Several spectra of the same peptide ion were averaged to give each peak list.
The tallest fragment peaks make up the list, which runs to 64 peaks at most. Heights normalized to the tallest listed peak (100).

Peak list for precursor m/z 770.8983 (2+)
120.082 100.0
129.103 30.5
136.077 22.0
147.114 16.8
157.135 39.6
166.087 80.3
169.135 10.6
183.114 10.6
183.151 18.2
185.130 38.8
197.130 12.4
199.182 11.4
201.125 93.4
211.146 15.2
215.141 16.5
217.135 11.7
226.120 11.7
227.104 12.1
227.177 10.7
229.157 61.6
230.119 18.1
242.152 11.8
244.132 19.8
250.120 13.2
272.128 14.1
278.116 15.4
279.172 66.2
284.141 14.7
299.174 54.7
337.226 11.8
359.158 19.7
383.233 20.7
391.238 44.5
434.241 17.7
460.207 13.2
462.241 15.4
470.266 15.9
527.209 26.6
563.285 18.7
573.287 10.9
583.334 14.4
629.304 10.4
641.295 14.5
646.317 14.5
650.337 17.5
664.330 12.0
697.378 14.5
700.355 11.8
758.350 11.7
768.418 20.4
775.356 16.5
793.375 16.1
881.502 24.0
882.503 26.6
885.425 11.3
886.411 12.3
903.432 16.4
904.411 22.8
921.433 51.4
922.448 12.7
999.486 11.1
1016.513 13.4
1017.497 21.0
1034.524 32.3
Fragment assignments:
y1 +F 166.087
y2 +L 279.172
b2 +AL 185.130
b3 +N 299.174
b4 +Y 462.241
b5 +T 563.285
b6 +T 664.330
b7 +E 793.375
b8 +Q 921.433
b9 +I 1034.524
b6-H2O 646.317
b8-H2O 903.432
b8-NH3 904.411
b9-H2O 1016.513
b9-NH3 1017.497
a2 157.135
a4 434.241
IL-CO internal 199.182
IL internal 227.177
QI internal 242.152
NY-CO internal 250.120
NY internal 278.116
TEQ internal 359.158
TTEQ internal 460.207
QILD internal 470.266
imm. F 120.082
imm. Y 136.077
b8 isotope 922.448
Hits:
  ALNYTTEQILDLF (confident)
Theoretical neutral mass: 1539.7821 Da
Share of listed intensity explained: 52%
Bonds covered: 10 of 12
Source protein: DNA-directed RNA polymerase subunit beta (rpoB, P0A8V2)
Organism: Escherichia coli
Stretches of unproven order: A1-L2, L10-D11

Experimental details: This sample is of Escherichia coli origin. Acquired with HCD fragmentation.